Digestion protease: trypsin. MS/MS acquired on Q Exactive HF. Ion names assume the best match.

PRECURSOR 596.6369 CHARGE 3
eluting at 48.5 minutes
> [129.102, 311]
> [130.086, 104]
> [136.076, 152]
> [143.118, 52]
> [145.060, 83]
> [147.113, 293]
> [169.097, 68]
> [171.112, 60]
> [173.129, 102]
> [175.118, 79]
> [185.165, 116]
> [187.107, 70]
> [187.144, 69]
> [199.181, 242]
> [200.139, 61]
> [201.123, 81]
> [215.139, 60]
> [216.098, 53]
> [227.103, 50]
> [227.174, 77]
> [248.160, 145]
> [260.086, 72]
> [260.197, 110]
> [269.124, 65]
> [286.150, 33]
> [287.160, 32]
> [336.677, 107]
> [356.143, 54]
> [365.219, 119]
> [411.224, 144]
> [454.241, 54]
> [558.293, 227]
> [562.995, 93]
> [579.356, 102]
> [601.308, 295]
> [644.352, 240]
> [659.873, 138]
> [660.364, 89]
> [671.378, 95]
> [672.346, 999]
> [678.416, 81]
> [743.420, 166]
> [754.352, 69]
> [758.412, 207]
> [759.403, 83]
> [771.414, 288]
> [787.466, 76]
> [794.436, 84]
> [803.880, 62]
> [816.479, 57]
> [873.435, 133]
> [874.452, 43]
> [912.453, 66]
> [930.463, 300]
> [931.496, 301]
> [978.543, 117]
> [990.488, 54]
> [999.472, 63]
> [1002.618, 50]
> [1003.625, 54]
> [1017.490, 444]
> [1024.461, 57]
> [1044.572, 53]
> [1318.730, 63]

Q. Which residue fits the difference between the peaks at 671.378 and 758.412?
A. Spacing 87.034 -> serine (S), residue mass 87.032.

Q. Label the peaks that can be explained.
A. 147.11 y(1); 248.16 y(2); 411.22 y(3); 558.29 y(4); 671.38 y(5); 758.41 y(6); 873.44 y(7); 930.46 y(8); 1017.49 y(9); 286.15 b(2); 454.24 b(4); 601.31 b(5); 672.35 b(6); 336.68 b(6)++; 771.41 b(7); 129.10 y(1)-H2O; 130.09 y(1)-NH3; 912.45 y(8)-H2O; 999.47 y(9)-H2O; 269.12 b(2)-NH3; 644.35 a(6); 743.42 a(7); 143.12 int. AV-CO; 145.06 int. SG; 169.10 int. PA; 171.11 int. AV; 173.13 int. SL-CO; 187.11 int. VS; 201.12 int. SL; 260.09 int. SGD; 136.08 Imm-Y

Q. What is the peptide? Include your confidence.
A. ERPAFAVSGDSLFYTK
Confidence: very high

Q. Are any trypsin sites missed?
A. Count: 0.

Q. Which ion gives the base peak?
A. The peak at m/z 672.346 is b(6): the first 6 residues (ERPAFA), charge 1+.